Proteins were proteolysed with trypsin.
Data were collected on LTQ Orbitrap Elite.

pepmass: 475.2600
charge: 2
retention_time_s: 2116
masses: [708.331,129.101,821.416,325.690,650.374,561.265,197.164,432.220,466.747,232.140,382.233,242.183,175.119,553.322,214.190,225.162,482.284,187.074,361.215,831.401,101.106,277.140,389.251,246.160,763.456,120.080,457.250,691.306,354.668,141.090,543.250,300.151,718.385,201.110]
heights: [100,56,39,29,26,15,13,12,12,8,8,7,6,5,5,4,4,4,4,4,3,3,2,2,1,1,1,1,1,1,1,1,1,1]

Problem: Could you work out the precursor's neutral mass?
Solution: Applying (m/z − 1.00728) × 2 yields 948.505 Da.

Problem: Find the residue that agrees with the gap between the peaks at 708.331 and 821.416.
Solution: The gap amounts to 113.085; the matching residue is leucine or isoleucine (L/I) at residue mass 113.084.

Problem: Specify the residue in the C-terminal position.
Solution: R, arginine.

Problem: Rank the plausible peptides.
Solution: KIFEAEGR
How sure: 99%

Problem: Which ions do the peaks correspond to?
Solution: [(708.331, "y6"), (821.416, "y7"), (561.265, "y5"), (432.220, "y4"), (466.747, "precursor-NH3 2+"), (232.140, "y2"), (242.183, "b2"), (175.119, "y1"), (214.190, "a2"), (225.162, "b2-NH3"), (101.106, "a1"), (389.251, "b3"), (120.080, "Imm-F"), (691.306, "y6-NH3"), (354.668, "y6 2+"), (543.250, "y5-H2O"), (718.385, "b6")]

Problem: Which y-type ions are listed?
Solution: y1, y2, y4, y5, y6 and y7.

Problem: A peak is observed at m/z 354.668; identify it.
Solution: The ion y6 2+ accounts for m/z 354.668: the last 6 residues (FEAEGR), charge 2+.

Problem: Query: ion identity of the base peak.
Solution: m/z 708.331 corresponds to y6, i.e. the last 6 residues (FEAEGR), charge 1+.

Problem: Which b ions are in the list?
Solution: b2, b3 and b6.